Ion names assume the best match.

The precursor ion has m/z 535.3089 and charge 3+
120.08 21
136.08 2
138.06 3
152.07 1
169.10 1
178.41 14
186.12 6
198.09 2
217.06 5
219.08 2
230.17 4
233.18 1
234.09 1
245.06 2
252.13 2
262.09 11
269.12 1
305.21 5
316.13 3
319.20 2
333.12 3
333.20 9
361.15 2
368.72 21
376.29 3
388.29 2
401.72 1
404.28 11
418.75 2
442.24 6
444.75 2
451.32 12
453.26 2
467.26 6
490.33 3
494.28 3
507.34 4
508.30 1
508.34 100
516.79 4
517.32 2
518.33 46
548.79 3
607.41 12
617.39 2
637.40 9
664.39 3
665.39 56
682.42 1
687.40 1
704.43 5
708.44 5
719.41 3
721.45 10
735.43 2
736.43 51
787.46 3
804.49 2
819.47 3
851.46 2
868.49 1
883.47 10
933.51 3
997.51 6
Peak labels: 451.32 = y1 | 508.34 = y2 | 607.41 = y3 | 721.45 = y4 | 868.49 = y5 | 404.28 = b1 | 518.33 = b2 | 665.39 = b3 | 736.43 = b4 | 883.47 = b5 | 997.51 = b6 | 704.43 = y4-17 | 804.49 = y5-64 | 851.46 = y5-17 | 719.41 = b4-17 | 819.47 = b5-64 | 933.51 = b6-64 | 376.29 = a1 | 490.33 = a2 | 637.40 = a3 | 708.44 = a4 | 219.08 = internal-AM[Oxidation] | 234.09 = internal-M[Oxidation]N-28 | 262.09 = internal-M[Oxidation]N | 333.12 = internal-AM[Oxidation]N | 361.15 = internal-M[Oxidation]NV | 120.08 = imm. F | 305.21 = tag ion
Peptide: [TMTpro]-VNFAM[Oxidation]NVGK[TMTpro] - near certain
Mods: a TMTpro tag on the N-terminus, oxidation on M5 and a TMTpro tag on K9 | Elemental formula: C59[13C]14H120N14[15N]4O19S | Calculated mass: 1602.9049 Da | Error: -0.0 ppm | Explained intensity: 75% | Bonds covered: 8 of 8 | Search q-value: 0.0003 | Organism: Homo sapiens | Stretches of unproven order: none

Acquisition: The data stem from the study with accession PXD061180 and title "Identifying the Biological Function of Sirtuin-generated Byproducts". This one is from Homo sapiens. The sample: strain: HCT116; material: cell lysate; extract: soluble fraction after 48-58 °C heat gradient; multiplexed treatments: water control, O-acetyl-ADP-ribose, ADP-ribose, nicotinamide, NAD, AMP (1 mM each). Proteins were digested with trypsin. Run on Orbitrap Fusion Lumos, fragmented with HCD.